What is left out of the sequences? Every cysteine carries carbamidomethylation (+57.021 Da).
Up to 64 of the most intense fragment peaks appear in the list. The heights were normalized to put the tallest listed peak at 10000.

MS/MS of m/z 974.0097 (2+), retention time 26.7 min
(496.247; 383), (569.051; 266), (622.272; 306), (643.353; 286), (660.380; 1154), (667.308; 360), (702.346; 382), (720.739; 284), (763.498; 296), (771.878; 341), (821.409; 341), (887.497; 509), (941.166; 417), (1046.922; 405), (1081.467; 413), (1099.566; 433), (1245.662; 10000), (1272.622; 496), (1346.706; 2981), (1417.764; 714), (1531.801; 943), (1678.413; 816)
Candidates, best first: {"STVQNATPFNGVAPSTTVR": "highly likely, 90%"}
Mods: none
Formula: C83H135N25O29
Mass error: +9.8 ppm
Cleavages seen: 6 of 18
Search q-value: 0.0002
Neutral mass: 1946.005 Da
Order not fixed by the main ion series: S1-Q4, P8-N10, G11-A13, P14-R19
Fragment assignments: 643.353 y6-NH3, 660.380 y6, 702.346 b7, 821.409 y16-H2O 2+, 887.497 y9, 1245.662 y12, 1346.706 y13, 1417.764 y14, 1531.801 y15

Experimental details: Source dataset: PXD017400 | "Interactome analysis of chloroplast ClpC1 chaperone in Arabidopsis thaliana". Taxonomy: Arabidopsis thaliana. Experimental condition: material: rosette leaf, StrepTactin affinity eluate. Protease for the digest: trypsin. Data acquired on Q Exactive.